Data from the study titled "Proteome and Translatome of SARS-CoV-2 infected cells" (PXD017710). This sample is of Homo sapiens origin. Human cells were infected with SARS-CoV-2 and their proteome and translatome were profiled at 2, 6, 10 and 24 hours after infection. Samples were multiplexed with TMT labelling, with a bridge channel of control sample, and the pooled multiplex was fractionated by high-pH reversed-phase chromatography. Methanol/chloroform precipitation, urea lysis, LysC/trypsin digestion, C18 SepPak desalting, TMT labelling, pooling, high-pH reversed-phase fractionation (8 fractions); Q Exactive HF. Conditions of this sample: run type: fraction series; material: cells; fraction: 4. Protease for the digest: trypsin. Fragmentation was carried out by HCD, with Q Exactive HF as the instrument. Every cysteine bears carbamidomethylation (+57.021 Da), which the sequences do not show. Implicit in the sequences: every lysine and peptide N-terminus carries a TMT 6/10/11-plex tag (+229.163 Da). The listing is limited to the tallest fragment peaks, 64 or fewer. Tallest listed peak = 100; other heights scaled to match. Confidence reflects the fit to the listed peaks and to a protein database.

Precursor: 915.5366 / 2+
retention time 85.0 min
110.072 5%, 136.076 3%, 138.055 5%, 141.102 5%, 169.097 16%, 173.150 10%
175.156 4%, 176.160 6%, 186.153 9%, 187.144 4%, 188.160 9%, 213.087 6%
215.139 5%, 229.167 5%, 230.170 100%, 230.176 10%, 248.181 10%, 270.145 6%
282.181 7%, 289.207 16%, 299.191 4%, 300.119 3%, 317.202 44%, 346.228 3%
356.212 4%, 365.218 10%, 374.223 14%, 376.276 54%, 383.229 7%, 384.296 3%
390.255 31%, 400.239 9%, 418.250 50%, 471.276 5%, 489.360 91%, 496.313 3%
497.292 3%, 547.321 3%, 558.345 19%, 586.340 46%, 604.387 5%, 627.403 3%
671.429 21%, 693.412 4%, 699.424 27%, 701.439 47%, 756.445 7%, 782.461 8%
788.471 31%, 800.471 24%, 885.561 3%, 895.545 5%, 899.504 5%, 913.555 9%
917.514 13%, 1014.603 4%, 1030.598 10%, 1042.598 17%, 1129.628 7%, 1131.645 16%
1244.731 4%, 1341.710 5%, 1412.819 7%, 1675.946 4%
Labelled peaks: 376.276 y1 +K, 489.360 y2 +I, 604.387 y3 +D, 701.439 y4 +P, 788.471 y5 +S, 917.514 y6 +E, 1030.598 y7 +L, 1131.645 y8 +T, 1244.731 y9 +I, 1412.819 y11 +PA, 317.202 b1 +S, 418.250 b2 +T, 586.340 b4 +PA, 699.424 b5 +I, 800.471 b6 +T, 913.555 b7 +L, 1042.598 b8 +E, 1129.628 b9 +S, 1341.710 b11 +PD, 899.504 y6-H2O, 400.239 b2-H2O, 497.292 b3-H2O, 782.461 b6-H2O, 895.545 b7-H2O, 289.207 a1, 390.255 a2, 558.345 a4, 671.429 a5, 885.561 a7, 1014.603 a8, 141.102 internal-PA-CO, 169.097 internal-PA, 187.144 internal-IT-CO, 213.087 internal-PD, 215.139 internal-IT, 270.145 internal-TPA, 282.181 internal-PAI, 300.119 internal-SPD, 383.229 internal-TPAI, 496.313 internal-PAITL, 230.170 tag ion
ID: STPAITLESPDIK (99%)
PTMs: only the fixed ones; Theoretical neutral mass: 1829.0552 Da; Error: +1.9 ppm; Species: Homo sapiens; Neutral mass: 1829.059 Da; Order not fixed by the main ion series: P3-A4